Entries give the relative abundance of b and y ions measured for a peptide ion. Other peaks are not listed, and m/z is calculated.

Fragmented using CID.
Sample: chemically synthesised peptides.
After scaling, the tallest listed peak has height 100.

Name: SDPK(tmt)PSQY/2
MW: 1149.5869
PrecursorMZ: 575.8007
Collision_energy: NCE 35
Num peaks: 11
182.081 1 y1
310.140 2 y2
397.172 1 y3
474.771 100 y6^2+
485.264 44 b7^2+
494.225 54 y4
532.285 4 y7^2+
657.377 51 b4
841.462 3 b6
948.535 2 y6
969.520 1 b7

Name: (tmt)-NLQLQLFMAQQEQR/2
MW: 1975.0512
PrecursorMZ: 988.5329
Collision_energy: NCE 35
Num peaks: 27
303.178 12 y2
344.213 23 b1
432.220 8 y3
445.711 8 y7^2+
457.297 23 b2
560.279 12 y4
585.356 85 b3
688.337 27 y5
698.440 58 b4
759.374 42 y6
760.388 12 y12^2+
826.498 100 b5
890.415 62 y7
939.582 69 b6
1037.483 65 y8
1086.651 54 b7
1150.567 65 y9
1217.691 38 b8
1278.626 77 y10
1288.729 50 b9
1391.710 58 y11
1416.787 15 b10
1519.769 42 y12
1544.846 8 b11
1632.853 31 y13
1673.888 31 b12
1801.947 19 b13

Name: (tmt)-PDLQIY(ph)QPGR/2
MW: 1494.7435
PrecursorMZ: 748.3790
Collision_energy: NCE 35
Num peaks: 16
232.140 1 y2
329.193 18 y3
442.250 100 b2
457.252 3 y4
527.758 2 y8^2+
555.334 16 b3
683.393 25 b4
700.281 93 y5
796.477 18 b5
813.365 16 y6
941.424 2 y7
1039.506 12 b6
1054.508 96 y8
1167.565 39 b7
1169.535 6 y9
1321.639 10 b9